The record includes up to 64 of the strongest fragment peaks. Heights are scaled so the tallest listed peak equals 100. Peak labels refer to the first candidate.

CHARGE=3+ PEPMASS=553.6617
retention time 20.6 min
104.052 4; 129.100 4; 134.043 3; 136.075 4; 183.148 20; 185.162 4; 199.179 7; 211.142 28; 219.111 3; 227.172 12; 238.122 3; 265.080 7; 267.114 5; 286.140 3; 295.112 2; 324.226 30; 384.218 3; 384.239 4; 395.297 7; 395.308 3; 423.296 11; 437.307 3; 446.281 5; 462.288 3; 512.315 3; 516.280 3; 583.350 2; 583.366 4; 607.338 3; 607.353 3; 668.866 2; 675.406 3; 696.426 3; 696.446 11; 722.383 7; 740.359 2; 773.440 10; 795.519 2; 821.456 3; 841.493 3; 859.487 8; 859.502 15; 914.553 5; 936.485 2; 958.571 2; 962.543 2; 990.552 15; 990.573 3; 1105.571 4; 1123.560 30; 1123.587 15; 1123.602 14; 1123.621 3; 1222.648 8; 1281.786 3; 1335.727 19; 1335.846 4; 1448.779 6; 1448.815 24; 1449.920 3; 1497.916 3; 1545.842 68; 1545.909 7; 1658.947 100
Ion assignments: 134.043 y1+, 265.080 y2+, 740.359 y6+, 1123.587 y10+, 1222.648 y11+, 1335.727 y12+, 1448.815 y13+, 1545.842 y14+, 773.440 y14++, 211.142 b2+, 324.226 b3+, 437.307 b4+, 1105.571 y10-H2O+, 183.148 a2+, 1658.947 p+, 199.179 internal IL-CO, 227.172 internal IL, 267.114 internal YM-CO, 295.112 internal YM, 384.218 internal PSAK, 423.296 internal PILV, 512.315 internal PSAKK, 583.350 internal PSAKKA, 104.052 M immonium, 136.075 Y immonium
ID: LPILVPSAKKAIYMD, probability 0.99
Molecular formula: C78H131N17O20S
Cleavages seen: 8 of 14
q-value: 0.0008
Protein: Glycosyltransferase 8 domain-containing protein 1 (GLT8D1, Q68CQ7)
Position in protein: 157-171
Taxon: Homo sapiens
Order taken from the database: P6-K9, K10-Y13

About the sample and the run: Organism: Homo sapiens. Experimental condition: run type: fraction series; strain: IHW09061; material: HLA-homozygous B lymphoblastoid cells; medium: RPMI with 15% fetal bovine serum and sodium pyruvate; extract: HLA-DQ-bound peptides (SPVL3 antibody affinity eluate); fraction: RP-HPLC fraction 22. The peptides were measured without protease digestion. The measurements were made on TripleTOF 5600.